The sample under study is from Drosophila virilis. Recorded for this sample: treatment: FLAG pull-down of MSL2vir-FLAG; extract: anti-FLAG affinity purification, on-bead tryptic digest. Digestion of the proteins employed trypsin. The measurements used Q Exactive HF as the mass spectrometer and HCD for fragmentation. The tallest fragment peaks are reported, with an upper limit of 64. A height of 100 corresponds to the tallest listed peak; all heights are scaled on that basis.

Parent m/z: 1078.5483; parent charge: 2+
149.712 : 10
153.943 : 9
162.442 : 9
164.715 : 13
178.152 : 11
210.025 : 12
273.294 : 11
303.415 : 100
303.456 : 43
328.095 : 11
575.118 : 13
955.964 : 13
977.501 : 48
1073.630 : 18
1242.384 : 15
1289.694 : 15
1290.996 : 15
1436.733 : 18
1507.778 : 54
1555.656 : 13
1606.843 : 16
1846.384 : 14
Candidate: TTPSYVAFTESERLIGDAAK (strong)
Modifications: none
Calculated monoisotopic mass: 2155.0797 Da
Intensity explained: 28%
Bonds covered: 4 of 19
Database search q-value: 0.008
Taxon: Drosophila virilis
Neutral mass: 2155.082 Da
Order taken from the database: P3-Y5, F8-K20
Matched peaks: 977.501 [y18^2+] | 1436.733 [y13] | 1507.778 [y14] | 1606.843 [y15]